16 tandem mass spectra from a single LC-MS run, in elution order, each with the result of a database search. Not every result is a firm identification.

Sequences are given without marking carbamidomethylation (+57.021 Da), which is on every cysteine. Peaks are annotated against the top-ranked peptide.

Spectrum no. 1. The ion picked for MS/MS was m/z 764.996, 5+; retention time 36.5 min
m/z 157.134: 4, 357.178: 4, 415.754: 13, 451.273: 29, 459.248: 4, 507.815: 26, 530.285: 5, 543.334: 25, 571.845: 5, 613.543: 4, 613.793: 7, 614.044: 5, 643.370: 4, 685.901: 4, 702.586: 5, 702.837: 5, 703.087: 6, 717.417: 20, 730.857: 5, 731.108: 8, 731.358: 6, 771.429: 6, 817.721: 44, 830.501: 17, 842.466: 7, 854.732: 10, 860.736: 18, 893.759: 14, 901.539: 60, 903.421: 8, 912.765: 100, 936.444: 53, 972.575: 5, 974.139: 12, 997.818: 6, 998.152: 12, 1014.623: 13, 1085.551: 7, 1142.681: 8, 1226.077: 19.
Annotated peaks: 459.248 [y3 +HFR], 530.285 [y4 +A], 643.370 [y5 +L], 771.429 [y6 +Q], 842.466 [y7 +A], 1085.551 [y9 +NE], 903.421 [y15(2+)], 1226.077 [y20(2+)], 817.721 [y20(3+)], 860.736 [y21(3+) +E], 893.759 [y22(3+) +V], 912.765 [y23(3+) +G], 936.444 [y24(3+) +A], 974.139 [y25(3+) +I], 997.818 [y26(3+) +A], 717.417 [b7], 830.501 [b8 +L], 415.754 [b8(2+)], 901.539 [b9 +A], 451.273 [b9(2+)], 1014.623 [b10 +I], 507.815 [b10(2+)], 543.334 [b11(2+) +A], 1142.681 [b12 +G], 571.845 [b12(2+)], 685.901 [b14(2+) +VE], 357.178 [AGVE internal], 998.152 [y26(3+) M+1]
Top hit: KTSSLSILAIAGVEPYQEKPGEE[+14.0157]YMNEAQLAHFR (less likely, 20%); KTSSLSILAIAGVEPYQEKPGE[+14.0157]EYMNEAQLAHFR (less likely, 15%)

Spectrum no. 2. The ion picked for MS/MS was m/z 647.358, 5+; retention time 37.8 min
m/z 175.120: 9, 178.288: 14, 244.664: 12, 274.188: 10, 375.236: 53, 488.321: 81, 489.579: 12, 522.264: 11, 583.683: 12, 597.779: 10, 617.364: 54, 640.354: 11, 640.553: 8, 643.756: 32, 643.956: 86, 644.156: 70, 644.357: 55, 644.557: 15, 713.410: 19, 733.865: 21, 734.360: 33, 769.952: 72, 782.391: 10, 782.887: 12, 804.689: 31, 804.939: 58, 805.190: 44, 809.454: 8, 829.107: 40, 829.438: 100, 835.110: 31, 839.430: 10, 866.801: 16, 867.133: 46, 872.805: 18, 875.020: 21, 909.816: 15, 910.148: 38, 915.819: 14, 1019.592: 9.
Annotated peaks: no assignments
Top hit: no peptide assigned

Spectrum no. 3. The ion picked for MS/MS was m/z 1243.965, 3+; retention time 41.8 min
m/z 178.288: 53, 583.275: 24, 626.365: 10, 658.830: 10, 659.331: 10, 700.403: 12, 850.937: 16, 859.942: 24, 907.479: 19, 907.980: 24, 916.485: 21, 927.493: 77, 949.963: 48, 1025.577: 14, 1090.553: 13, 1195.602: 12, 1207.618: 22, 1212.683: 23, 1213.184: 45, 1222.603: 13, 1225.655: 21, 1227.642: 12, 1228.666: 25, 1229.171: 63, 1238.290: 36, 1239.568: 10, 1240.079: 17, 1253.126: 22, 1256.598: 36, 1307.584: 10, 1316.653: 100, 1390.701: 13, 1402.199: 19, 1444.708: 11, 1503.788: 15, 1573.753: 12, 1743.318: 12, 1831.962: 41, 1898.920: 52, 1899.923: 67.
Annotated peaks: 927.493 [y8], 1090.553 [y9 +Y], 1316.653 [y11 +PE], 658.830 [y11(2+)], 1444.708 [y12 +Q], 1573.753 [y13 +E], 1898.920 [y16 +PVE], 949.963 [y16(2+)], 626.365 [b7], 1025.577 [b12], 1227.642 [b14 +SN[+0.9840]], 1390.701 [b15 +Y], 1503.788 [b16 +I], 859.942 [b18(2+) +NT], 1831.962 [b19 +I], 916.485 [b19(2+)], 1207.618 [b24(2+)], 1402.199 [b27(2+) +PEY], 850.937 [b18-H2O(2+)], 907.479 [b19-H2O(2+)], 907.980 [b19-NH3(2+)], 1238.290 [p-NH3(3+)], 583.275 [PVEEQ internal], 659.331 [y11(2+) M+1], 1899.923 [y16 M+1]
Top hit: KGGVNVAAGTGISN[+0.9840]YINTIPVEEQPEYPGNLELER (highly likely, 85%)
Cleavages seen: 12 of 34 | From protein: Pyruvate dehydrogenase E1 component (aceE, P0AFG9)

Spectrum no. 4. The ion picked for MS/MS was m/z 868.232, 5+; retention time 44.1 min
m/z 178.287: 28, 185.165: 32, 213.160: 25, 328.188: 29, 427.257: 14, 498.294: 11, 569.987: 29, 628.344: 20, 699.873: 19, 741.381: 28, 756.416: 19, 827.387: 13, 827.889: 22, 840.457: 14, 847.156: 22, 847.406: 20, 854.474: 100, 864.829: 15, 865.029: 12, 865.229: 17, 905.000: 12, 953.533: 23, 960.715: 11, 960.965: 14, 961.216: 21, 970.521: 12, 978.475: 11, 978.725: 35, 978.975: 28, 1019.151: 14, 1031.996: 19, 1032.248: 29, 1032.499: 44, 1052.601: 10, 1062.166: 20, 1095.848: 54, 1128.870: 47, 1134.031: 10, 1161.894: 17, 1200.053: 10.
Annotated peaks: 628.344 [y11(2+)], 699.873 [y12(2+) +E[+14.0157]], 756.416 [y13(2+) +I], 569.987 [y15(3+) +PV], 905.000 [y16(2+) +T], 970.521 [y17(2+) +M], 1019.151 [y27(3+)], 1062.166 [y28(3+) +E], 1095.848 [y29(3+) +T], 1128.870 [y30(3+) +V], 1161.894 [y31(3+) +V], 213.160 [b2 +LV], 328.188 [b3 +D], 427.257 [b4 +V], 498.294 [b5 +A], 741.381 [b7 +QD], 953.533 [b9 +LV], 1052.601 [b10 +V], 1134.031 [b21(2+)], 185.165 [a2], 864.829 [p-NH3(5+)], 865.029 [p-NH3(5+) M+1], 865.229 [p-NH3(5+) M+2]
Top hit: LVDVAQDLVVTEDDCGTHEGIMMTPVIE[+14.0157]GGDVKE[+14.0157]PLRDR (less likely, 15%); LVDVAQDLVVTEDDCGTHEGIMMTPVIE[+14.0157]GGDVKEPLR[+14.0157]DR (less likely, 5%); LVDVAQDLVVTEDDCGTHEGIMMTPVIE[+14.0157]GGDVKEPLRD[+14.0157]R (less likely, 5%); LVDVAQDLVVTEDDCGTHEGIMMTPVIE[+14.0157]GGD[+14.0157]VKEPLRDR (less likely, 5%)

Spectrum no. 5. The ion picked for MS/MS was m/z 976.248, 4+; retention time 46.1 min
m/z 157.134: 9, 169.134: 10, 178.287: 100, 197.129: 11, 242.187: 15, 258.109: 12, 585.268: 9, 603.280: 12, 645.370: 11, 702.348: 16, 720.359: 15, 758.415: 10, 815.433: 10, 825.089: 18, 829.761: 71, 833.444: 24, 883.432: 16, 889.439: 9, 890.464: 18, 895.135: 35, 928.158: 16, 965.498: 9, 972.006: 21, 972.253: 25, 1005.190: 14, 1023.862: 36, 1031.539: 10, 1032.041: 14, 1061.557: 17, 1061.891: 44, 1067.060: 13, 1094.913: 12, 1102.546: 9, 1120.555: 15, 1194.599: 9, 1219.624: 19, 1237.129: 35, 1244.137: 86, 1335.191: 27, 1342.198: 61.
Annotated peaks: 645.370 [y6], 889.439 [y8 +ED], 1031.539 [y19(2+)], 1067.060 [y20(2+) +A], 1244.137 [y24(2+)], 829.761 [y24(3+)], 1342.198 [y26(2+) +PV], 895.135 [y26(3+)], 928.158 [y27(3+) +V], 1023.862 [y30(3+) +GTE], 1061.557 [y31(3+) +I], 258.109 [b2 +EQ], 720.359 [b6], 833.444 [b7 +I], 890.464 [b8 +G], 1120.555 [b10 +TE], 1219.624 [b11 +V], 1005.190 [b29(3+)], 603.280 [b5-H2O], 702.348 [b6-H2O], 815.433 [b7-H2O], 1102.546 [b10-H2O], 972.006 [p-NH3(4+)], 169.134 [VP-CO internal], 197.129 [VP internal], 972.253 [p-NH3(4+) M+1], 1032.041 [y19(2+) M+1], 1061.891 [y31(3+) M+1]
Top hit: EQLSYVIGTEVPVPGGE[+14.0157]ASAIQSVHITHVEDAANTLR (less likely, 35%)

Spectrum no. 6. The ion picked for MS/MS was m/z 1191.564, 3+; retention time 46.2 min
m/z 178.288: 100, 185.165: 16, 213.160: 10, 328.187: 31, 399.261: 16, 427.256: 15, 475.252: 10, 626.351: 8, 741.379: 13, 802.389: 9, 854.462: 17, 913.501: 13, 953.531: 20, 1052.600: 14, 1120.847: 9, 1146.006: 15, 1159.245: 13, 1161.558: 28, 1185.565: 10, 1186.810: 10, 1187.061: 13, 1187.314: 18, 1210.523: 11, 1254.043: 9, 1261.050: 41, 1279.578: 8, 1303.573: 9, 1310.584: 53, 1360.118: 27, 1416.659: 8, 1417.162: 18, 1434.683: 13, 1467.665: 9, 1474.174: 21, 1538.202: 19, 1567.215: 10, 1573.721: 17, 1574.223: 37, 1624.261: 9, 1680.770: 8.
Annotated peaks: 475.252 [y5], 913.501 [y9], 1146.006 [y21(2+)], 1210.523 [y22(2+) +E], 1261.050 [y23(2+) +T], 1310.584 [y24(2+) +V], 1360.118 [y25(2+) +V], 1416.659 [y26(2+) +L], 1474.174 [y27(2+) +D], 1538.202 [y28(2+) +Q], 1573.721 [y29(2+) +A], 1680.770 [y31(2+) +DV], 1120.847 [y31(3+)], 213.160 [b2 +LV], 328.187 [b3 +D], 427.256 [b4 +V], 626.351 [b6 +AQ], 741.379 [b7 +D], 854.462 [b8 +L], 953.531 [b9 +V], 1052.600 [b10 +V], 185.165 [a2], 399.261 [a4], 1185.565 [p-H2O(3+)], 1417.162 [y26(2+) M+1], 1574.223 [y29(2+) M+1]
Top hit: LVDVAQDLVVTEDDCGTHE[+14.0157]GIM[+15.9949]MTPVIEGGDVK (less likely, 15%); LVDVAQDLVVTEDDCGTHE[+14.0157]GIMM[+15.9949]TPVIEGGDVK (less likely, 10%); LVDVAQDLVVTED[+14.0157]DCGTHEGIM[+15.9949]MTPVIEGGDVK (less likely, 5%); LVDVAQDLVVTEDD[+14.0157]CGTHEGIM[+15.9949]MTPVIEGGDVK (less likely, 5%)

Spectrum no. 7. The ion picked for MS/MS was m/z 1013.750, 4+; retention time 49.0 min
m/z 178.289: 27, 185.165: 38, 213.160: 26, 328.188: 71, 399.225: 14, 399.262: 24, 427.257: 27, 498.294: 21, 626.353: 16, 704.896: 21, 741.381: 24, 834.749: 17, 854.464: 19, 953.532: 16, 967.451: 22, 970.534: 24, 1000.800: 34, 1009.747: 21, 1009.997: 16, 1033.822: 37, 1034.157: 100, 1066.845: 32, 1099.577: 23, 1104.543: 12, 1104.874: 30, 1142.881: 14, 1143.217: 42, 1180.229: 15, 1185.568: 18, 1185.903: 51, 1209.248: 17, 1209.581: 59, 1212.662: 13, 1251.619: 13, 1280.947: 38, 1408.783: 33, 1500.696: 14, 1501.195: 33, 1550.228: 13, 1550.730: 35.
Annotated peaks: no assignments
Top hit: unknown

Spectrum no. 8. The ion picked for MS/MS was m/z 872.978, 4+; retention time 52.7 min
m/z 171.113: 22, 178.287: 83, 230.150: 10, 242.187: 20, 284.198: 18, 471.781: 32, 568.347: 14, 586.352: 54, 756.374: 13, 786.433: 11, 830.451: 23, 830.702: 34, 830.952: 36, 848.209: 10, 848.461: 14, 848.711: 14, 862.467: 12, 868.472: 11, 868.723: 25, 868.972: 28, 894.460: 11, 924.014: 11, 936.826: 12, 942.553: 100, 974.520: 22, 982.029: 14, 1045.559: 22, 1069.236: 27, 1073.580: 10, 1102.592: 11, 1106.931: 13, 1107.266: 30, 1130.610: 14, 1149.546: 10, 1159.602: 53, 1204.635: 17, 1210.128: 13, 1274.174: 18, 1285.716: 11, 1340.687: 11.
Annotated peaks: 942.553 [y8], 471.781 [y8(2+)], 586.352 [y10(2+) +TK], 786.433 [y14(2+)], 924.014 [y16(2+) +FK], 1102.592 [y19(2+) +IED], 1204.635 [y21(2+) +GF], 1340.687 [y23(2+) +E[+14.0157]E], 936.826 [y24(3+) +K], 974.520 [y25(3+) +L], 1045.559 [y27(3+) +NV], 1069.236 [y28(3+) +A], 1106.931 [y29(3+) +I], 830.451 [y29(4+)], 1130.610 [y30(3+) +A], 848.209 [y30(4+)], 171.113 [b2 +VA], 284.198 [b3 +I], 568.347 [b6 +ANV], 1285.716 [b12], 1073.580 [b19(2+)], 1159.602 [b21(2+) +GD], 1210.128 [b22(2+) +T], 1274.174 [b23(2+) +K], 242.187 [y2-H2O], 868.472 [p-H2O(4+)], 868.723 [p-NH3(4+)], 230.150 [TK internal], 830.702 [y29(4+) M+1], 830.952 [y29(4+) M+2], 848.461 [y30(4+) M+1], 848.711 [y30(4+) M+2], 868.972 [p-NH3(4+) M+1], 1107.266 [y29(3+) M+1]
Top hit: VAIANVLKE[+14.0157]EGFIEDFKVEGDTKPELELTLK (about even, 45%); VAIANVLKEE[+14.0157]GFIEDFKVEGDTKPELELTLK (about even, 45%)
From protein: Small ribosomal subunit protein uS8 (rpsH, P0A7W9)

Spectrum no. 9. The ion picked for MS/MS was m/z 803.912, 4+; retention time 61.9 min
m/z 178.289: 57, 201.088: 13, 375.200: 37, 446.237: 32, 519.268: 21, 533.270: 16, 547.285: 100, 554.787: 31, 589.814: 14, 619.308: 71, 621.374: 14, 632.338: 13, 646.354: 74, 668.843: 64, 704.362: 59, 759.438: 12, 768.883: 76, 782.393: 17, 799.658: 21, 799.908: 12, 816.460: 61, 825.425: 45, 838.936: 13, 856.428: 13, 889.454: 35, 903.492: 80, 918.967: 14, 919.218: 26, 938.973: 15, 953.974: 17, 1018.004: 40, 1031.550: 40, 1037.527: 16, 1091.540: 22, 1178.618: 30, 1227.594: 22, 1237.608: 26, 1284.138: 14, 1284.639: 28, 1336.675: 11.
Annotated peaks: 375.200 [y3 +GE[+14.0157]R], 446.237 [y4 +A], 547.285 [y5 +T], 646.354 [y6 +V], 759.438 [y7 +L], 816.460 [y8 +G], 903.492 [y9 +S], 1031.550 [y10 +Q], 1178.618 [y11 +F], 589.814 [y11(2+)], 782.393 [y14(2+) +QEQ], 838.936 [y15(2+) +I], 938.973 [y17(2+) +AE], 621.374 [b5], 1037.527 [b9], 519.268 [b9(2+)], 554.787 [b10(2+) +A], 1237.608 [b11 +E], 619.308 [b11(2+)], 1336.675 [b12 +V], 668.843 [b12(2+)], 704.362 [b13(2+) +A], 768.883 [b14(2+) +E], 825.425 [b15(2+) +I], 889.454 [b16(2+) +Q], 953.974 [b17(2+) +E], 1018.004 [b18(2+) +Q], 1091.540 [b19(2+) +F], 1227.594 [b22(2+) +QSG], 1284.138 [b23(2+) +L], 856.428 [b23(3+)], 799.658 [p-NH3(4+)], 201.088 [EA internal], 799.908 [p-NH3(4+) M+1], 1284.639 [b23(2+) M+1]
Top hit: KHEIISEAEAEVAEIQEQFQSGLVTAGE[+14.0157]R (highly likely, 85%)
Cleavages seen: 19 of 28 | From protein: DNA-directed RNA polymerase subunit beta' (rpoC, P0A8T8)

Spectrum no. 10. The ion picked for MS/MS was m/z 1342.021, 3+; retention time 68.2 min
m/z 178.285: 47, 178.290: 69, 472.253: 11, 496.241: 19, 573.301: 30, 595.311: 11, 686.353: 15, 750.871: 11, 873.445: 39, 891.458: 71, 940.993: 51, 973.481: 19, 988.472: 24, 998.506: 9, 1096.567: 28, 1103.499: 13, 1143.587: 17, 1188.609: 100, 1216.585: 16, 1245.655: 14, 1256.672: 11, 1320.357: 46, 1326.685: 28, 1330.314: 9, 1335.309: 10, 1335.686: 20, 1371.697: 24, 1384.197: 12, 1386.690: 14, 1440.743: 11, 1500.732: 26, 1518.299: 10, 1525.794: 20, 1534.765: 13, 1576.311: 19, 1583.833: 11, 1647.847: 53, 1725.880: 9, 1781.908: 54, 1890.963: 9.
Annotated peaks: 472.253 [y4], 573.301 [y5 +T], 873.445 [y8 +GKD], 988.472 [y9 +D], 1103.499 [y10 +D], 1216.585 [y11 +L], 1386.690 [y13 +GI], 1500.732 [y14 +N], 750.871 [y14(2+)], 1781.908 [y17 +PAI], 891.458 [y17(2+)], 940.993 [y18(2+) +V], 998.506 [y19(2+) +D], 1096.567 [y21(2+) +PV], 1188.609 [y23(2+) +PS], 1326.685 [y25(2+) +YL], 1384.197 [y26(2+) +D], 1440.743 [y27(2+) +I], 1525.794 [y29(2+) +AV], 1890.963 [y36(2+)], 973.481 [b9], 1143.587 [b11 +AV], 1256.672 [b12 +I], 1371.697 [b13 +D], 686.353 [b13(2+)], 1534.765 [b14 +Y], 1647.847 [b15 +L], 1518.299 [b29(2+)], 1725.880 [b33(2+)], 1320.357 [p-CH4SO(3+)], 1335.686 [p-H2O(3+)], 496.241 [PSPVD internal], 595.311 [PSPVDV internal]
Top hit: NKGVQAM[+15.9949]LDAVIDYLPSPVDVPAINGILDDGKDTPAER selected as M+1 (almost certain, 99%)
Cleavages seen: 19 of 37 | From protein: Elongation factor G (fusA, P0A6N0)

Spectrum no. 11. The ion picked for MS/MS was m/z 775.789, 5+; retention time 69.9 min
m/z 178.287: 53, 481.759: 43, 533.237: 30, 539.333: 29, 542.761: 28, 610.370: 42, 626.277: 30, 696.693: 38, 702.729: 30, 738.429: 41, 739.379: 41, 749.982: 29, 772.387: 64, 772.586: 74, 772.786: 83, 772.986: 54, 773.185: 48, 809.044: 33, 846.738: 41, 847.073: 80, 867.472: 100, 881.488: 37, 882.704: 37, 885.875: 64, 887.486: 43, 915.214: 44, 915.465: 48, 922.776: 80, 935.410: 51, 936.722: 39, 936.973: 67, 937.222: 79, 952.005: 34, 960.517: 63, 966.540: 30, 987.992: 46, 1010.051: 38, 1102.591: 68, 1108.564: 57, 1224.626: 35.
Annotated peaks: 539.333 [y5], 610.370 [y6 +A], 738.429 [y7 +Q], 867.472 [y8 +E], 966.540 [y9 +V], 1224.626 [y11 +DE[+14.0157]], 533.237 [b10(2+)], 626.277 [b11(2+) +W], 885.875 [b15(2+)], 935.410 [b16(2+) +V], 809.044 [b21(3+)], 846.738 [b22(3+) +L], 922.776 [b24(3+) +LD], 772.387 [p-NH3(5+)], 772.586 [p-NH3(5+) M+1], 772.786 [p-NH3(5+) M+2], 772.986 [p-NH3(5+) M+3], 847.073 [b22(3+) M+1]
Top hit: MSMGHEVVGHWFNEEVKENLALLDE[+14.0157]VEQAAHALK (less likely, 25%); MSMGHEVVGHWFNEEVKENLALLD[+14.0157]EVEQAAHALK (less likely, 10%)

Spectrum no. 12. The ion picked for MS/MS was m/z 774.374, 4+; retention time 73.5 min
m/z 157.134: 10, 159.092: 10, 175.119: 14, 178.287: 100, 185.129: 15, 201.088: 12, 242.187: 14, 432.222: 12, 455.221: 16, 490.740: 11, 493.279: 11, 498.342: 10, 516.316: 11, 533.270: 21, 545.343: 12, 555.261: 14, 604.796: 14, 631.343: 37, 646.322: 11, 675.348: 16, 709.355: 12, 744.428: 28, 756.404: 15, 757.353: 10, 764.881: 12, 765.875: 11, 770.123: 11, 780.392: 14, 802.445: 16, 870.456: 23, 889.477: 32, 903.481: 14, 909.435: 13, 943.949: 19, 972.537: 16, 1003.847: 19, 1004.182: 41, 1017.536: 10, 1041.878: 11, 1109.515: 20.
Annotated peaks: 175.119 [y1 +R], 432.222 [y4 +AGE], 533.270 [y5 +T], 802.445 [y8 +GLV], 889.477 [y9 +S], 1017.536 [y10 +Q], 943.949 [y17(2+)], 493.279 [b4], 709.355 [b6 +SE], 780.392 [b7 +A], 909.435 [b8 +E], 455.221 [b8(2+)], 490.740 [b9(2+) +A], 1109.515 [b10 +E], 555.261 [b10(2+)], 604.796 [b11(2+) +V], 770.123 [p-NH3(4+)]
Top hit: HEIISEAEAEVAEIQEQFQSGLVTAGER + an aluminium ion in place of three protons (+23.958 Da) (site open) (about even, 40%)

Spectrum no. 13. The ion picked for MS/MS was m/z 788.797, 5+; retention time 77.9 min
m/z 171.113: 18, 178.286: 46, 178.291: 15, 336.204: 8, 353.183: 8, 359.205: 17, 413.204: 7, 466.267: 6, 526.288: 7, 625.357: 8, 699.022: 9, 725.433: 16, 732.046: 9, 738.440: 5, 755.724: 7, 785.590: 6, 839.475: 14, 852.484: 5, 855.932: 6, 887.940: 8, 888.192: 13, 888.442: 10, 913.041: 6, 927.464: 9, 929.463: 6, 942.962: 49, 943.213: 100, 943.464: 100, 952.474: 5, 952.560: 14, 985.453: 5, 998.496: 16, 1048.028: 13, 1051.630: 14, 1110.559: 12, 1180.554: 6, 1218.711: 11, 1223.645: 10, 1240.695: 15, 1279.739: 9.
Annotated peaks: no assignments
Top hit: no confident match

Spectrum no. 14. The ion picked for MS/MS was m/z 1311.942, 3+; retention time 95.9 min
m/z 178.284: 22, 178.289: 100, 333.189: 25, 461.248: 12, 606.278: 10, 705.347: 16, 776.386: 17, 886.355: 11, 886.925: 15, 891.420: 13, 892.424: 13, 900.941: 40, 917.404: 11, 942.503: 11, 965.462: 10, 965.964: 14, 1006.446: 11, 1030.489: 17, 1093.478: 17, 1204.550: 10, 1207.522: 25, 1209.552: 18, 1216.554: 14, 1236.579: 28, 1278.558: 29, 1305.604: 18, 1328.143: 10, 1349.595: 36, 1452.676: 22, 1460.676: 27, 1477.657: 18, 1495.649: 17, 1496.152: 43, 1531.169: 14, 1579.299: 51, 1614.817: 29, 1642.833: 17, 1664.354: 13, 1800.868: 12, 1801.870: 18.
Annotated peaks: 333.189 [y3 +SAR], 461.248 [y4 +Q], 886.925 [y17(2+)], 1452.676 [y27(2+)], 917.404 [b8], 1030.489 [b9 +L], 1216.554 [b11 +GE]
Top hit: LSNDELNMLGEM[+15.9949]IGE[+14.0157]QDIEPLLQAANSDSEDAQSAR (less likely, 15%); LSNDELNMLGEM[+15.9949]IGEQDIE[+14.0157]PLLQAANSDSEDAQSAR (less likely, 15%); LSNDELNMLGEM[+15.9949]IGEQD[+14.0157]IEPLLQAANSDSEDAQSAR (less likely, 5%)

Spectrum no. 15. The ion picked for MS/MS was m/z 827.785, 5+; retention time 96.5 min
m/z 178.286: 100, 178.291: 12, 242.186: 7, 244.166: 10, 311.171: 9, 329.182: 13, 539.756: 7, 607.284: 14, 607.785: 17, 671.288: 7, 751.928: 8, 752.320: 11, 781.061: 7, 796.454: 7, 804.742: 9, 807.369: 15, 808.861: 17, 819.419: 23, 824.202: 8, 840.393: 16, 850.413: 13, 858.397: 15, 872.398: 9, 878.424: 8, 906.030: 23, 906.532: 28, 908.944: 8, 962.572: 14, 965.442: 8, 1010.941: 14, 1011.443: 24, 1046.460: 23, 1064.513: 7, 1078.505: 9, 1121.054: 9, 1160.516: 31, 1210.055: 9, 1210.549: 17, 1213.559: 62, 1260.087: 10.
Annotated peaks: 244.166 [y2 +PK], 850.413 [y7], 1078.505 [y9 +PM], 539.756 [y9(2+)], 752.320 [y12(2+) +YM[+15.9949]D], 808.861 [y13(2+) +L], 858.397 [y14(2+) +V], 965.442 [y16(2+) +DV], 807.369 [y34(5+)], 1010.941 [b17(2+)], 1046.460 [b18(2+) +A], 1160.516 [b20(2+) +LD], 1210.055 [b21(2+) +V], 1011.443 [b17(2+) M+1], 1210.549 [b21(2+) M+1]
Top hit: TYLN[+0.9840]GDHVTHPDFMLYDALDVVLYM[+15.9949]DPMCLDAFPK selected as M+1 (highly likely, 90%)
Cleavages seen: 11 of 34 | From protein: Glutathione S-transferase class-mu 26 kDa isozyme (P08515)

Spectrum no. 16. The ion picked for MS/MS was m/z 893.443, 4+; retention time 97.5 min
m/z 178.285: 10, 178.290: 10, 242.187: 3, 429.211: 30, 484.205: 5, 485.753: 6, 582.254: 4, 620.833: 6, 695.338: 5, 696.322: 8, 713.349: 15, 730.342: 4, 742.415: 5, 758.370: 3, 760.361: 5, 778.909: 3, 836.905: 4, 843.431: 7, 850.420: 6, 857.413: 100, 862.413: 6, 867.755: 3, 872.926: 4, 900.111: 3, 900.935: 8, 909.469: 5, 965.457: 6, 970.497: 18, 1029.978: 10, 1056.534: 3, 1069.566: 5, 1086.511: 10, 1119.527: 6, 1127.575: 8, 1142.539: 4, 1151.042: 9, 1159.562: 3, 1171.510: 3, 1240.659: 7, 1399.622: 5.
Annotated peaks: 760.361 [y7], 857.413 [y8 +P], 429.211 [y8(2+)], 970.497 [y9 +I], 485.753 [y9(2+)], 1069.566 [y10 +V], 850.420 [y16(2+)], 713.349 [b7], 909.469 [b9 +PV], 1056.534 [b10 +F], 1127.575 [b11 +A], 1240.659 [b12 +I], 582.254 [b6-H2O], 695.338 [b7-H2O], 696.322 [b7-NH3], 484.205 [PDGVD internal]
Top hit: EAN[+0.9840]NLGIPVFAIVDTNSDPDGVDFVIPGNDDAIR (about even, 45%); EANN[+0.9840]LGIPVFAIVDTNSDPDGVDFVIPGNDDAIR (about even, 40%)
From protein: Small ribosomal subunit protein uS2 (rpsB, P0A7V2)

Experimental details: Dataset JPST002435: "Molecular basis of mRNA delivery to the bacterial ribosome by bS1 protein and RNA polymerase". Sample organism: Escherichia coli. Conditions of this sample: fraction: peptide SEC fraction 5. Proteolysis: trypsin. Precursors were fragmented using HCD; instrument: Orbitrap Fusion Lumos.